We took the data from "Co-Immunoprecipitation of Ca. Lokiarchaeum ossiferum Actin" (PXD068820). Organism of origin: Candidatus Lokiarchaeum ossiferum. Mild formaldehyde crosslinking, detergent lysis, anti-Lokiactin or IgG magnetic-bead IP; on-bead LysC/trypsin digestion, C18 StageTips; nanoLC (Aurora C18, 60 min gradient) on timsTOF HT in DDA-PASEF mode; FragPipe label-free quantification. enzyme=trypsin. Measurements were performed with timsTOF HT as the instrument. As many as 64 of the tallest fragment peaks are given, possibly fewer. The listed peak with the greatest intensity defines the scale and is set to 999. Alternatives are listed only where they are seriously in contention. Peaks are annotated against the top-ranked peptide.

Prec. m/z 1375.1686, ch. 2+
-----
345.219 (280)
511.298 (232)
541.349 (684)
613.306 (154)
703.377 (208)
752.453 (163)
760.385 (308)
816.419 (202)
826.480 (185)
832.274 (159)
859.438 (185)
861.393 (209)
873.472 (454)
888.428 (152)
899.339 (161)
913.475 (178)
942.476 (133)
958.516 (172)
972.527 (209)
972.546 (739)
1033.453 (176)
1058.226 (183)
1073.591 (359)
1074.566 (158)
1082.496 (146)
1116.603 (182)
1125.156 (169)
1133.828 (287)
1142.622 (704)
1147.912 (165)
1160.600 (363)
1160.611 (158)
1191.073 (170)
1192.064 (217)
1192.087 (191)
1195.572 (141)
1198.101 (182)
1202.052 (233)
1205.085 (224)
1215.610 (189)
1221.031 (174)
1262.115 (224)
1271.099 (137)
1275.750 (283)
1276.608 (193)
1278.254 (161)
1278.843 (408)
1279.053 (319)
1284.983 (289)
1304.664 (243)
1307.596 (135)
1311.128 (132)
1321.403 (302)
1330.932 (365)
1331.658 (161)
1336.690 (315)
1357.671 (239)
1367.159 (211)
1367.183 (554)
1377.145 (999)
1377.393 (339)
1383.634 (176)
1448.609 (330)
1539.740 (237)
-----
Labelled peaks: 345.219 [y_3 +GLR], 541.349 [y_5 +PV], 752.453 [y_7 +PN], 703.377 [b_6], 760.385 [b_7 +G], 873.472 [b_8 +L], 972.546 [b_9 +V], 1073.591 [b_10 +T], 1160.611 [b_11 +S], 1142.622 [b_11-H2O]
Possible sequences: {"VVFDELGLVTSPGEFSC[Carbamidomethyl]C[Carbamidomethyl]PNPVGLR": "90%"}
PTMs: carbamidomethylation on C17 and carbamidomethylation on C18; Chemical formula: C121H189N31O38S2; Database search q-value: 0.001; From protein: H(2):CoB-CoM heterodisulfide,ferredoxin reductase subunit B (NEF87_001640, A0ABY6HPB2); Taxon: Candidatus Lokiarchaeum; Neutral mass: 2748.323 Da; Stretches of unproven order: V1-L6, P12-C18, P19-N20, P21-V22, G23-R25